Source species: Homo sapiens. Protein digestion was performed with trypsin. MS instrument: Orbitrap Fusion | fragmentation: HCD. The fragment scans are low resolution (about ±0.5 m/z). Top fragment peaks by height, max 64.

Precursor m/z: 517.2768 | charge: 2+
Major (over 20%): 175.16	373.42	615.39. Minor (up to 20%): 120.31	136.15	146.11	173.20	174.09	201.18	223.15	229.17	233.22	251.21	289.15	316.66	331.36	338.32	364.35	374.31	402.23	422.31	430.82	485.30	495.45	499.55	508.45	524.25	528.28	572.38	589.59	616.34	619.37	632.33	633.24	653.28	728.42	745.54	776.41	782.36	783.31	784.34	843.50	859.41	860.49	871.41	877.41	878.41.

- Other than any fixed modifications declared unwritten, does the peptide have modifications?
  Yes. What should be reported: acetylation on the N-terminus.

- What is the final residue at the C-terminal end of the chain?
  Residue: arginine (R).

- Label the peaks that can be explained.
  y1+ +R 175.16, y5+ 632.33, y5++ 316.66, y7++ +DI 430.82, b1+ +(ac)-M 174.09, b3+ +DI 402.23, b7+ 859.41, y4-NH3+ 528.28, y5-NH3+ 615.39, y7-NH3+ 843.50, a1+ 146.11, y2+ or b2+ 289.15, y6++ or b6++ 373.42, prec-H2O++ 508.45, y5-NH3+ isotope 616.34, y5+ isotope 633.24

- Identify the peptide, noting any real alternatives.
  {"(ac)-MDISKKNR": "98%"}